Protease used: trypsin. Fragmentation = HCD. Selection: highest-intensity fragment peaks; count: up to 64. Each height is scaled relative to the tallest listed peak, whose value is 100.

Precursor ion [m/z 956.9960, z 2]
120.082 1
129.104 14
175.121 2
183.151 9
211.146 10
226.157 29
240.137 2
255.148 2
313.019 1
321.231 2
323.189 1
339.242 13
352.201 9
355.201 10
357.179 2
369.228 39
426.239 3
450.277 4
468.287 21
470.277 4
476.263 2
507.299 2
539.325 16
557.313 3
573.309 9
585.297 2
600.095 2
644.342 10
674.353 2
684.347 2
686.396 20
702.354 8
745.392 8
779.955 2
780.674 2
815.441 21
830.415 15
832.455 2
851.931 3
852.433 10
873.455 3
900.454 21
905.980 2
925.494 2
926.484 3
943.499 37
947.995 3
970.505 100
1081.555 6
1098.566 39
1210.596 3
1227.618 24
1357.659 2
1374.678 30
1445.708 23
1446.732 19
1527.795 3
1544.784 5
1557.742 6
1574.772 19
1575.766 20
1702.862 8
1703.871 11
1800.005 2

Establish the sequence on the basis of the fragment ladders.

The precursor sits at m/z 956.9960 with charge 2+, so the neutral mass is 1911.977 Da.

y series from the C-terminal end, starting value H2O + H+ (19.018):
y1 175.121: +156.103 = R
y3 369.228: +194.107 = tentatively P + P
y4 470.277: +101.049 = T
y5 557.313: +87.036 = S
y6 644.342: +87.029 = S
y7 745.392: +101.050 = T
y8 873.455: +128.063 = Q
y9 970.505: +97.050 = P
y10 1098.566: +128.061 = Q
y11 1227.618: +129.052 = E
y12 1374.678: +147.060 = F
y13 1445.708: +71.030 = A
y15 1702.862: +257.154 = a gap (could be E + K, or R + T, in either order)
Remainder from the last y ion to MH+: 210.12 = a gap (could be L/I + P, in either order)

Here is the b series, read from the N-terminus and starting from a proton (1.007):
b2 211.146: +210.139 = a gap (could be L/I + P, in either order)
b3 339.242: +128.096 = K
b4 468.287: +129.045 = E
b5 539.325: +71.038 = A
b6 686.396: +147.071 = F
b7 815.441: +129.045 = E
b8 943.499: +128.058 = Q
b ion 1544.784: +601.285 = a gap that this step does not resolve
Taking water and the last b ion from MH+ leaves 350.19 = a gap that this step does not resolve

What the steps support is [210.139 Da]KEAFEQPQTSST[194.107 Da]R; they leave the rest open.

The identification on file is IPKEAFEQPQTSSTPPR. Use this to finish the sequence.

210.139: IP, 210.137 by calculation
194.107: PP, 194.106 by calculation
Its calculated mass is 1911.969 Da, and the precursor gives 1911.977.

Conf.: 0.99
Ions assigned:
y1: 175.121
y3: 369.228
y4: 470.277
y5: 557.313
y6: 644.342
y7: 745.392
y8: 873.455
y9: 970.505
y10: 1098.566
y11: 1227.618
y12: 1374.678
y13: 1445.708
y14: 1574.772
y15: 1702.862
y15++: 851.931
y16++: 900.454
b2: 211.146
b3: 339.242
b4: 468.287
b5: 539.325
b6: 686.396
b7: 815.441
b8: 943.499
b14: 1544.784
y2-NH3: 255.148
y3-NH3: 352.201
y11-NH3: 1210.596
y12-NH3: 1357.659
y14-NH3: 1557.742
b3-H2O: 321.231
b4-H2O: 450.277
b8-H2O: 925.494
a2: 183.151
precursor-H2O++: 947.995
int PK: 226.157
int PKE: 355.201
int PKEA: 426.239
int PKEAF: 573.309
int PKEAFE: 702.354
imm(F): 120.082
y14 iso1: 1575.766
y15 iso1: 1703.871